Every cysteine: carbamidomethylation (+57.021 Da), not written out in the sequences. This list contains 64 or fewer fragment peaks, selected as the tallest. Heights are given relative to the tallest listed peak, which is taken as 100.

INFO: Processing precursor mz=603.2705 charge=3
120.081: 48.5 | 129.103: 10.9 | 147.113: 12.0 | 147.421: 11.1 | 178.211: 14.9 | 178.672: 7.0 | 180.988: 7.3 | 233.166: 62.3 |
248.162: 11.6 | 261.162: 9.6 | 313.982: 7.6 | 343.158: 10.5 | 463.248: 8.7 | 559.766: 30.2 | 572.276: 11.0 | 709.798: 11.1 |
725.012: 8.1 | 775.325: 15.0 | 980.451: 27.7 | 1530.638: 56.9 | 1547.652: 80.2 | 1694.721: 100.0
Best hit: LFEDDAHDDTSVNTTK
P(correct): 90%
Also possible: none
Mass error: -0.6 ppm
Share of listed intensity explained: 78%
Bond coverage: 7 of 15
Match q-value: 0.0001
From protein: Condensin complex subunit 3 (LOC113502750, A0A7E5WHQ5)
Taxon: Trichoplusia ni
Residues whose order the peaks leave open: D4-H7, D8-V12, N13-T14
Explained peaks: 147.11 -> y1, 248.16 -> y2, 463.25 -> y4, 980.45 -> y9, 709.80 -> y13 2+, 1547.65 -> y14, 1694.72 -> y15, 261.16 -> b2, 129.10 -> y1-H2O, 1530.64 -> y14-NH3, 233.17 -> a2, 120.08 -> imm F

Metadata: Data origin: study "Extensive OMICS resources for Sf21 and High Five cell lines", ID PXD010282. Species listed for the study: Spodoptera frugiperda and Trichoplusia ni. The sample: strain: High Five; material: cells; extract: tryptic peptides, high pH reversed-phase prefractionated; method: MaxQuant Andromeda peak list, HCD FTMS. Proteins were cut into peptides with trypsin. Where isotope peaks gave a fragment's charge, it was converted to its singly charged m/z.